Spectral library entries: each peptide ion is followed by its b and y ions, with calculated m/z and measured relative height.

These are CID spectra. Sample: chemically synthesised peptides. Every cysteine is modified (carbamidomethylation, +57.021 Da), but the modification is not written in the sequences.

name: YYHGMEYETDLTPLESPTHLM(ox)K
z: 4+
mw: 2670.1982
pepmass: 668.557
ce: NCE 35
ions:
  371.699: 3  # y6^2
  390.206: 12  # y10^3
  391.152: 4  # b6^2
  415.215: 19  # y7^2
  423.888: 6  # y11^3
  461.583: 2  # y12^3
  464.193: 5  # b3
  472.684: 12  # b7^2
  479.737: 1  # y8^2
  499.925: 1  # y13^3
  521.214: 2  # b4
  536.279: 3  # y9^2
  537.205: 38  # b8^2
  544.291: 1  # y4
  576.622: 4  # y15^3
  584.805: 100  # y10^2
  587.729: 16  # b9^2
  630.977: 9  # y16^3
  635.329: 74  # y11^2
  645.339: 32  # y5
  652.255: 8  # b5
  691.871: 39  # y12^2
  701.785: 22  # b11^2
  717.671: 2  # y18^3
  736.678: 2  # y19^3
  742.392: 6  # y6
  749.385: 50  # y13^2
  752.308: 38  # b12^2
  781.297: 15  # b6
  782.364: 7  # y20^3
  793.360: 1  # b20^3
  799.908: 90  # y14^2
  800.835: 17  # b13^2
  829.424: 5  # y7
  836.719: 2  # y21^3
  842.372: 2  # b21^3
  857.377: 2  # b14^2
  864.430: 17  # y15^2
  944.361: 11  # b7
  945.961: 7  # y16^2
  958.466: 3  # y8
  1073.403: 14  # b8
  1076.003: 2  # y18^2
  1168.603: 2  # y10
  1289.478: 2  # b10
  1503.610: 1  # b12

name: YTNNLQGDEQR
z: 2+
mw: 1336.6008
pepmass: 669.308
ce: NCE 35
ions:
  265.118: 5  # b2
  303.178: 8  # y2
  379.161: 1  # b3
  423.209: 1  # y7^2
  432.220: 15  # y3
  493.204: 8  # b4
  537.252: 19  # y9^2
  547.247: 13  # y4
  587.776: 6  # y10^2
  604.269: 100  # y5
  606.288: 29  # b5
  732.327: 77  # y6
  734.347: 16  # b6
  791.368: 2  # b7
  845.411: 25  # y7
  906.395: 6  # b8
  959.454: 14  # y8
  1035.438: 2  # b9
  1073.497: 15  # y9
  1163.496: 3  # b10

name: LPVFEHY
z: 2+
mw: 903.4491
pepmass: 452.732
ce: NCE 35
ions:
  182.081: 4  # y1
  211.144: 8  # b2
  310.213: 3  # b3
  319.140: 2  # y2
  347.663: 8  # y5^2
  362.195: 6  # b6^2
  396.190: 100  # y6^2
  595.251: 16  # y4
  694.320: 25  # y5
  723.382: 6  # b6
  791.372: 15  # y6

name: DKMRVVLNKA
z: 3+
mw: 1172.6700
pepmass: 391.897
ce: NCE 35
ions:
  218.150: 2  # y2
  244.129: 3  # b2
  266.139: 4  # b4^2
  315.673: 3  # b5^2
  332.193: 4  # y3
  365.207: 14  # b6^2
  375.170: 5  # b3
  400.261: 5  # y7^2
  421.749: 7  # b7^2
  445.277: 13  # y4
  465.781: 100  # y8^2
  478.771: 8  # b8^2
  529.829: 3  # y9^2
  531.271: 2  # b4
  542.818: 13  # b9^2
  544.345: 4  # y5
  630.339: 2  # b5
  643.414: 1  # y6
  729.408: 2  # b6
  842.492: 2  # b7

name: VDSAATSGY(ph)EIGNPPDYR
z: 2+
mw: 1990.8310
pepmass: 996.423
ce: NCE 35
ions:
  338.182: 12  # y2
  373.172: 2  # b4
  444.209: 1  # b5
  453.209: 2  # y3
  545.257: 1  # b6
  550.262: 6  # y4
  632.289: 5  # b7
  647.315: 100  # y5
  680.782: 1  # y11^2
  689.310: 2  # b8
  724.298: 2  # y12^2
  761.358: 11  # y6
  810.341: 2  # y14^2
  818.379: 20  # y7
  845.859: 3  # y15^2
  889.375: 2  # y16^2
  931.463: 7  # y8
  932.340: 13  # b9
  946.889: 14  # y17^2
  1060.506: 5  # y9
  1061.382: 3  # b10
  1174.466: 9  # b11
  1231.488: 7  # b12
  1303.535: 3  # y10
  1345.531: 53  # b13
  1360.557: 6  # y11
  1442.583: 3  # b14
  1447.589: 7  # y12
  1548.637: 5  # y13
  1619.674: 2  # y14
  1654.663: 3  # b16
  1817.727: 2  # b17

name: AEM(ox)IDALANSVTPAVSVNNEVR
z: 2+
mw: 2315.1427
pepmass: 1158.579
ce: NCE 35
ions:
  461.206: 2  # b4
  517.273: 2  # y4
  576.233: 2  # b5
  593.315: 1  # y11^2
  631.316: 9  # y5
  647.271: 4  # b6
  686.365: 2  # y13^2
  730.384: 9  # y6
  743.386: 2  # y14^2
  760.355: 8  # b7
  817.416: 52  # y7
  831.392: 10  # b8
  835.447: 3  # y16^2
  870.966: 4  # y17^2
  916.485: 16  # y8
  928.479: 13  # y18^2
  945.435: 8  # b9
  987.522: 14  # y9
  1032.467: 9  # b10
  1058.539: 2  # y20^2
  1084.575: 100  # y10
  1123.060: 9  # y21^2
  1131.535: 23  # b11
  1185.622: 57  # y11
  1232.583: 21  # b12
  1284.691: 12  # y12
  1371.723: 14  # y13
  1400.673: 3  # b14
  1485.766: 13  # y14
  1499.741: 17  # b15
  1556.803: 10  # y15
  1586.773: 4  # b16
  1669.887: 3  # y16
  1685.841: 4  # b17
  1740.924: 1  # y17
  1799.884: 1  # b18
  1855.951: 1  # y18
  1913.927: 2  # b19

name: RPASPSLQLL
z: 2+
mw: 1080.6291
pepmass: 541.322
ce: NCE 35
ions:
  245.186: 8  # y2
  355.203: 3  # b7^2
  373.245: 2  # y3
  412.230: 4  # b4
  419.233: 18  # b8^2
  475.775: 100  # b9^2
  596.315: 1  # b6
  670.413: 3  # y6
  709.399: 6  # b7
  837.458: 23  # b8
  950.542: 2  # b9

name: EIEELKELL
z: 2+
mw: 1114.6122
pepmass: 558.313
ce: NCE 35
ions:
  243.134: 15  # b2
  245.186: 16  # y2
  371.703: 7  # b6^2
  372.177: 11  # b3
  374.229: 5  # y3
  436.224: 6  # b7^2
  437.250: 13  # y7^2
  492.766: 54  # b8^2
  493.792: 3  # y8^2
  501.219: 17  # b4
  502.324: 100  # y4
  614.303: 17  # b5
  615.408: 33  # y5
  742.398: 7  # b6
  744.450: 24  # y6
  871.441: 26  # b7
  873.493: 35  # y7
  984.525: 45  # b8

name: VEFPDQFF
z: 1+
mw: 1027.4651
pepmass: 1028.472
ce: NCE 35
ions:
  313.155: 1  # y2
  441.213: 2  # y3
  473.239: 1  # b4
  588.266: 3  # b5
  653.293: 100  # y5
  716.325: 29  # b6
  800.361: 88  # y6
  863.393: 78  # b7
  929.404: 7  # y7

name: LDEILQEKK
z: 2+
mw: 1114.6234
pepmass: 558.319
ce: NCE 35
ions:
  229.118: 35  # b2
  275.208: 39  # y2
  323.200: 3  # y5^2
  358.161: 55  # b3
  379.742: 5  # y6^2
  404.250: 12  # y3
  444.263: 100  # y7^2
  471.245: 30  # b4
  485.266: 9  # b8^2
  501.777: 69  # y8^2
  532.309: 40  # y4
  584.329: 8  # b5
  645.393: 93  # y5
  712.388: 10  # b6
  758.477: 47  # y6
  841.430: 31  # b7
  887.520: 40  # y7
  969.525: 10  # b8
  1002.547: 12  # y8

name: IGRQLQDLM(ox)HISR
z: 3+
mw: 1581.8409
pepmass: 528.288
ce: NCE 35
ions:
  175.119: 8  # y1
  256.651: 23  # y4^2
  262.151: 23  # y2
  327.214: 8  # b3
  330.168: 23  # y5^2
  375.235: 38  # y3
  386.710: 85  # y6^2
  406.225: 38  # b7^2
  444.224: 15  # y7^2
  455.272: 15  # b4
  462.767: 23  # b8^2
  512.294: 100  # y4
  568.357: 15  # b5
  604.814: 23  # b10^2
  659.329: 46  # y5
  661.356: 31  # b11^2
  696.415: 15  # b6
  704.872: 15  # b12^2
  735.386: 23  # y12^2
  772.413: 8  # y6
  811.442: 85  # b7
  887.440: 15  # y7
  924.526: 15  # b8

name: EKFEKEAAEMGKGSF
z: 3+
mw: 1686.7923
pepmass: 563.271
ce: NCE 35
ions:
  166.086: 3  # y1
  253.118: 2  # y2
  258.145: 1  # b2
  310.140: 2  # y3
  313.652: 3  # y6^2
  378.173: 4  # y7^2
  405.213: 4  # b3
  413.692: 7  # y8^2
  431.719: 1  # b7^2
  438.235: 3  # y4
  449.210: 5  # y9^2
  467.237: 2  # b8^2
  495.256: 44  # y5
  513.732: 10  # y10^2
  531.759: 8  # b9^2
  534.256: 4  # b4
  577.779: 10  # y11^2
  597.279: 2  # b10^2
  625.790: 1  # b11^2
  626.297: 44  # y6
  642.300: 15  # y12^2
  662.351: 2  # b5
  689.837: 2  # b12^2
  715.835: 100  # y13^2
  718.348: 6  # b13^2
  755.339: 23  # y7
  761.864: 14  # b14^2
  826.376: 12  # y8
  862.430: 1  # b7
  897.413: 4  # y9
  1026.456: 2  # y10

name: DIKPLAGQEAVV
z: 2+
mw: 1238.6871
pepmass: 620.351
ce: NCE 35
ions:
  217.155: 2  # y2
  229.118: 2  # b2
  319.697: 3  # b6^2
  357.213: 4  # b3
  417.234: 2  # y4
  454.266: 2  # b4
  476.759: 3  # b9^2
  506.295: 12  # y10^2
  512.277: 12  # b10^2
  545.293: 3  # y5
  561.811: 100  # b11^2
  562.837: 27  # y11^2
  567.350: 5  # b5
  602.314: 35  # y6
  638.387: 3  # b6
  673.352: 2  # y7
  695.409: 2  # b7
  786.436: 2  # y8
  823.467: 3  # b8
  883.488: 7  # y9
  952.510: 1  # b9
  1011.583: 3  # y10
  1023.547: 5  # b10
  1122.615: 3  # b11

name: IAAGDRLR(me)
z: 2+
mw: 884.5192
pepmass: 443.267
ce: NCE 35
ions:
  185.128: 65  # b2
  189.135: 80  # y1
  256.166: 13  # b3
  287.177: 9  # y4^2
  302.219: 30  # y2
  313.187: 2  # b4
  315.688: 20  # y5^2
  349.203: 4  # b7^2
  351.206: 89  # y6^2
  386.725: 100  # y7^2
  428.214: 85  # b5
  458.320: 78  # y3
  573.347: 4  # y4
  584.315: 39  # b6
  630.368: 9  # y5
  697.399: 57  # b7
  701.405: 22  # y6
  772.442: 9  # y7